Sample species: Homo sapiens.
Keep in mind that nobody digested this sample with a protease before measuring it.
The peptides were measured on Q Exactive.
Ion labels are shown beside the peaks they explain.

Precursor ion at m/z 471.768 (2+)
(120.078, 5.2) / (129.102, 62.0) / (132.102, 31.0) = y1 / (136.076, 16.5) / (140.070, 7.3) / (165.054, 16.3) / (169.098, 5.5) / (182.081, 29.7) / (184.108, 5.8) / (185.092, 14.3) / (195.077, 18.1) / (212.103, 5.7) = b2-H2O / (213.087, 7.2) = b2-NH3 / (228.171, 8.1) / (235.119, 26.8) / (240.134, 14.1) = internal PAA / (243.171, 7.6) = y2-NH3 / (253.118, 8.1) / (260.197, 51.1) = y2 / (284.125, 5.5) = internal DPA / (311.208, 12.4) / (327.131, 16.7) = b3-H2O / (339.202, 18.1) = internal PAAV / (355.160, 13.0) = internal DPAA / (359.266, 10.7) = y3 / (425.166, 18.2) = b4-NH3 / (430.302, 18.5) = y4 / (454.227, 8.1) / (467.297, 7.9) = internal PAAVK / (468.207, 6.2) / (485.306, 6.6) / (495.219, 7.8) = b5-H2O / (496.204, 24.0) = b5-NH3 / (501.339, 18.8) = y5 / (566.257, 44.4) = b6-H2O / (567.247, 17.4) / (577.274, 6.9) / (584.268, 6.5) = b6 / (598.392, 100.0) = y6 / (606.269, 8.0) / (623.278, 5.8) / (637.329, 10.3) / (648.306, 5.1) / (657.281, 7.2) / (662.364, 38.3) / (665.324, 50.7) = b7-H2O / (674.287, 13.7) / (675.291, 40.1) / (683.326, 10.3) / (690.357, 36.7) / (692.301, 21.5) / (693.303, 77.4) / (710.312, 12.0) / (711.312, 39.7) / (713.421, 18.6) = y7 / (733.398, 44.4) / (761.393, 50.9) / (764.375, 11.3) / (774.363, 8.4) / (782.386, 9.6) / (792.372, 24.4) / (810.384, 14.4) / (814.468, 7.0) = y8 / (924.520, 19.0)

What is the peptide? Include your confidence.
QTDPAAVKL (confidence 99%)

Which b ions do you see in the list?
b6.

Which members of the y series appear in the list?
y1, y2, y3, y4, y5, y6, y7 and y8.

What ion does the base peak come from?
m/z: 598.392 | Ion: y6 | Description: the last 6 residues (PAAVKL), charge 1+